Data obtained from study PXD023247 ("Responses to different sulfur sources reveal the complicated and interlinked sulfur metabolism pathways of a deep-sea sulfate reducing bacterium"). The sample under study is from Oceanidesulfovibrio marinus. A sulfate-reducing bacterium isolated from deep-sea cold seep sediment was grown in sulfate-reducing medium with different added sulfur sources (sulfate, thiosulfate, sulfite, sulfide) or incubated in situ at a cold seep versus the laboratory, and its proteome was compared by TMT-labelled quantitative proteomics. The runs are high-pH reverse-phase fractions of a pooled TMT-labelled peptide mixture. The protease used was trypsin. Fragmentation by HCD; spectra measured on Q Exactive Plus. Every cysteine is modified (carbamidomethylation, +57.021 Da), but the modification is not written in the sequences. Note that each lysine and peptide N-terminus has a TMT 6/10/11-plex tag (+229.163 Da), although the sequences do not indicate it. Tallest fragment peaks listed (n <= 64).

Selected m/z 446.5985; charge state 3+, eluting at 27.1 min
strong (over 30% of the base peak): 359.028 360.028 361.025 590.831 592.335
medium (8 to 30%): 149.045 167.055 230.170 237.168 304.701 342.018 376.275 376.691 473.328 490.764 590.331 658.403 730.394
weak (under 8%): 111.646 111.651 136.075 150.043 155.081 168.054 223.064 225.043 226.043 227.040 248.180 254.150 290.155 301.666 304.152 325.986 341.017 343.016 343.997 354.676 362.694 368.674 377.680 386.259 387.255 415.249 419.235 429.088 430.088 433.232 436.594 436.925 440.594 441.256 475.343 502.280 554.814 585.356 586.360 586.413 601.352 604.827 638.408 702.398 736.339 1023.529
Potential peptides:
  ASNVEIPK + a sodium ion in place of a proton (+21.982 Da) (site open) | 40%
Measured neutral mass: 1336.774 Da
Matched peaks:
376.275  y1 +K
473.328  y2 +P
237.168  y2^2+
586.413  y3 +I
502.280  b3 +ASN
601.352  b4 +V
440.594  precursor-18^3+
230.170  intact tag